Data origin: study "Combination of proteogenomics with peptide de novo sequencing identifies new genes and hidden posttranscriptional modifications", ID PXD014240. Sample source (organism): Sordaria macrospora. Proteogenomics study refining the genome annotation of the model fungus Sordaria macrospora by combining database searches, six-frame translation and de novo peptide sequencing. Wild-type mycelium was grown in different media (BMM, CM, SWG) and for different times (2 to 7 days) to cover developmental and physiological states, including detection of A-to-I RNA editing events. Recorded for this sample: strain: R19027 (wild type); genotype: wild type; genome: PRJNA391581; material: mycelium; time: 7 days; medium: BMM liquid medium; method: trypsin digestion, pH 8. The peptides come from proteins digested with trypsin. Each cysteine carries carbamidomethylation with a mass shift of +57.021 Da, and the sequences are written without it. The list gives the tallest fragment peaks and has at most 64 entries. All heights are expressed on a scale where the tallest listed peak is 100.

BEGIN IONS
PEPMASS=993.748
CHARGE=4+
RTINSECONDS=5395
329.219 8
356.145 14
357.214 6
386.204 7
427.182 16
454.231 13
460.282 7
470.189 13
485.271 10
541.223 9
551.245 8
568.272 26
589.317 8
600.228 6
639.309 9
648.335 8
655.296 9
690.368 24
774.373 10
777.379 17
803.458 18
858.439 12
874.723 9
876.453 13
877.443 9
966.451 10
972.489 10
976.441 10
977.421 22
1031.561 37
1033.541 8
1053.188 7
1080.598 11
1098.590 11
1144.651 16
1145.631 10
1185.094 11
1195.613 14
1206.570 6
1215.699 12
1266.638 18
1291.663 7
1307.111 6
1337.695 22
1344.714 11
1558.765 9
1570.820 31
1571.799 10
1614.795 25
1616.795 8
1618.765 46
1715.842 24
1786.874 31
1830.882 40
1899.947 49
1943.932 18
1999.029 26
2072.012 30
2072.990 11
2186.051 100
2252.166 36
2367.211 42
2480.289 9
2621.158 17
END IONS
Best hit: VTGVQYEVNGESQTLDGPVVLATGGYAADFTEDSLLKK (90%)
Mods: none
Calculated mass: 3970.9688 Da
Share of listed intensity explained: 38%
Bond coverage: 18 of 37
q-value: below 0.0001
Protein: fumarate reductase (NADH) (SMACR_05782, A0A8S8ZKZ3)
Residues: 171-208
Protein's organism: Sordaria macrospora
Observed mass: 3970.963 Da
Order taken from the database: T2-V4, N9-T14, G17-V19, G24-Y26, F30-K38
Assigned peaks: a(4) (329.219); b(4) (357.214); int(TGVQ) (386.204); b(5) (485.271); y(10)-H2O++ (589.317); b(6) (648.335); b(7) (777.379); y(16)++ (858.439); b(8) (876.453); b(9)-H2O (972.489); y(9) (1080.598); y(10) (1195.613); y(11) (1266.638); y(37)+++ (1291.663); y(12) (1337.695); y(15) (1614.795); y(16) (1715.842); y(17) (1786.874); y(18) (1899.947); y(19) (1999.029); b(20) (2072.990); y(22) (2252.166); y(23) (2367.211); y(24) (2480.289)